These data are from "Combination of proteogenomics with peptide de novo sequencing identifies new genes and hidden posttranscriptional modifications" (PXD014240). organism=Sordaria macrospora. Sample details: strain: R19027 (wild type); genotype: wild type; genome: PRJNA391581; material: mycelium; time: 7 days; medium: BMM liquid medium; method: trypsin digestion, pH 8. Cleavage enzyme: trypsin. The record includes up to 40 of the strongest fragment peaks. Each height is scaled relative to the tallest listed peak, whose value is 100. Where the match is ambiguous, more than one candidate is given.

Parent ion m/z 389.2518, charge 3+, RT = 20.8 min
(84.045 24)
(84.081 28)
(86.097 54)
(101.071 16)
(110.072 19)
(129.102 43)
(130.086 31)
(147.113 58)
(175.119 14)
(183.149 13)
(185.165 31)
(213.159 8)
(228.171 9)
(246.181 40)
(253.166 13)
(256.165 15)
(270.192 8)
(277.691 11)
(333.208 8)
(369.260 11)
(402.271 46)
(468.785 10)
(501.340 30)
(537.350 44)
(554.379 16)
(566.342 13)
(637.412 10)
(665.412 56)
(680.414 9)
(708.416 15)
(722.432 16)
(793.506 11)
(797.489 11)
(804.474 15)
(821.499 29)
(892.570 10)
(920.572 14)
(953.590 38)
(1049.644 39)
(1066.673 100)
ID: VLRPAQVGVVK
Reliability: 0.99
Next best: none found
Modifications: none | Formula: C53H96N16O13 | Error: -0.6 ppm | Neutral mass: 1164.734 Da | Residues whose order the peaks leave open: P4-A5
What each peak is: 1066.673 y10, 147.113 y1, 665.412 b6, 86.097 immonium L/I, 402.271 y4, 537.350 b5, 129.102 y1-H2O, 246.181 y2, 1049.644 y10-NH3, 953.590 y9, 130.086 y1-NH3, 185.165 a2, 501.340 y5, 821.499 b8, 84.081 immonium K-NH3, 84.045 immonium Q-NH3, 101.071 immonium Q, 256.165 internal VGV, 804.474 b8-NH3, 920.572 b9, 369.260 b3, 793.506 a8, 797.489 y8, 637.412 a6, 468.785 y9-NH3(2+), 892.570 a9, 228.171 y2-H2O, 213.159 b2, 333.208 b6(2+), 270.192 internal LR